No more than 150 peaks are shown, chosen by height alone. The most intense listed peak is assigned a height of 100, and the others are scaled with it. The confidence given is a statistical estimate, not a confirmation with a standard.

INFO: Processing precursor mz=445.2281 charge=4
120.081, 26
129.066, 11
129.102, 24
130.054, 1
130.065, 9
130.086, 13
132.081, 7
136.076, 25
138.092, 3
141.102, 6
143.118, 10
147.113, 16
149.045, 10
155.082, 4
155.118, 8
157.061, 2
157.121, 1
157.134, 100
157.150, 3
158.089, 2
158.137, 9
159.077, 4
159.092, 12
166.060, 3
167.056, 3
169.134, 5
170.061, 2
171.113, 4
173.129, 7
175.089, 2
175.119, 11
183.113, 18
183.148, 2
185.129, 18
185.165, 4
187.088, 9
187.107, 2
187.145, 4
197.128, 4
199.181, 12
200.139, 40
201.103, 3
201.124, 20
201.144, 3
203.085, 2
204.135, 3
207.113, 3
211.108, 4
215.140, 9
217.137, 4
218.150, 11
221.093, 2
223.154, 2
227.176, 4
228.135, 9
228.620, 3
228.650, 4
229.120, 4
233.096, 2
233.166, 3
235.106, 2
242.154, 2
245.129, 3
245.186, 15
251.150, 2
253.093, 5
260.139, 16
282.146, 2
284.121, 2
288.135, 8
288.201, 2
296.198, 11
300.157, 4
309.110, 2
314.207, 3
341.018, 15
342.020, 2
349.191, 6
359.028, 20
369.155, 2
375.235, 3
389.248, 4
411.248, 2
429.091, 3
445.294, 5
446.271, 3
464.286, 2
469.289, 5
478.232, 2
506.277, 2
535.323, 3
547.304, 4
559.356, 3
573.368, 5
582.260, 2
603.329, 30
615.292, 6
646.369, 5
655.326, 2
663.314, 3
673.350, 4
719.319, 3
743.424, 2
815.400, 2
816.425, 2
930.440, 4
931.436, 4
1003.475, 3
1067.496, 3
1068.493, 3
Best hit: ALNLDAIHDTVHEMAK
P(correct): 0.99
Monoisotopic mass: 1776.8829 Da
Mass error: +0.2 ppm
Explained intensity: 36%
Bond coverage: 8 of 15
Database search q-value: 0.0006
Stretches of unproven order: A1-L2, N3-I7, D9-V11
Assignments: 157.134 -> a2, 200.139 -> y2-H2O, 129.102 -> y1-H2O, 201.124 -> y2-NH3, 185.129 -> b2, 147.113 -> y1, 130.086 -> y1-NH3, 218.150 -> y2, 158.137 -> a2 M+1, 349.191 -> y3, 615.292 -> y5, 930.440 -> y8, 931.436 -> y8 M+1, 300.157 -> LDA internal, 201.144 -> y2-H2O M+1, 1067.496 -> y9, 1068.493 -> y9 M+1, 478.232 -> y4, 282.146 -> b3-NH3

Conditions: Cleavage enzyme: trypsin. Instrument = Q Exactive HF; fragmentation = HCD.